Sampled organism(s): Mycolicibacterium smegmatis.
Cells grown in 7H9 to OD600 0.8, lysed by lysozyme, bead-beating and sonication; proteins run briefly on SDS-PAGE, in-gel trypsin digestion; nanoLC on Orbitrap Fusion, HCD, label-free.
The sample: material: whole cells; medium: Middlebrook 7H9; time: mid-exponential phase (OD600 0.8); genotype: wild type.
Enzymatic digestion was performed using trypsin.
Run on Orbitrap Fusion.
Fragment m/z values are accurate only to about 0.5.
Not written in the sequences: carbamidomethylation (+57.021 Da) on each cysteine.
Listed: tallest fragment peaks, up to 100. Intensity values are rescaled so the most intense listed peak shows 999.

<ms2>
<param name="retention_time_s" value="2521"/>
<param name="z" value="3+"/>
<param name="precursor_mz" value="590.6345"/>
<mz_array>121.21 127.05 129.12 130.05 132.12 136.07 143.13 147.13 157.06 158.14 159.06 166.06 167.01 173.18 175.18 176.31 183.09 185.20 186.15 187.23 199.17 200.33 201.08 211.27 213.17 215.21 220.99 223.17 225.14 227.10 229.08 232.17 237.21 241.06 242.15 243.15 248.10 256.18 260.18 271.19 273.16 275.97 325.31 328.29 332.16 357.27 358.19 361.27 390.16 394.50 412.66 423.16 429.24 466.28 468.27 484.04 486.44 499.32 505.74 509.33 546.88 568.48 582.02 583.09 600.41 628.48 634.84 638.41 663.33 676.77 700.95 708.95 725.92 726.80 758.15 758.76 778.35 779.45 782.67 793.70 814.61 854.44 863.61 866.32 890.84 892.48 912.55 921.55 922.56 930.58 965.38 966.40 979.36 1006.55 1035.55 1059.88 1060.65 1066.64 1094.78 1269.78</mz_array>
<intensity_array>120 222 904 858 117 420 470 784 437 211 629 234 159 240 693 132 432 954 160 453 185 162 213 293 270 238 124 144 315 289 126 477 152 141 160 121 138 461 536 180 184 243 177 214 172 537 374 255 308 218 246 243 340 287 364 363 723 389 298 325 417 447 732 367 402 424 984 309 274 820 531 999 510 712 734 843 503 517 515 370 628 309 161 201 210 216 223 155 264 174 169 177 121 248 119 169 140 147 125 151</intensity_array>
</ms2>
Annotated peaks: y1+ at 147.13; y2+ at 260.18; y3+ at 357.27; y4+ at 486.44; y10++ at 634.84; y12++ at 758.15; b2+ at 143.13; b3+ at 256.18; y1-H2O+ at 129.12; y13++ or y7+ at 814.61; imm Y at 136.07
Suggested sequence: AAIVM(ox)QYYRGDEPLK
Posterior probability: 99%
Not ruled out: none in contention
Chemical formula: C79H124N20O24S; Theoretical neutral mass: 1768.8818 Da; Matched intensity: 20%; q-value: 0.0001; From protein: Ribonucleoside-diphosphate reductase subunit beta (nrdF2, I7FIW0); Position in protein: 140-154; Measured neutral mass: 1768.882 Da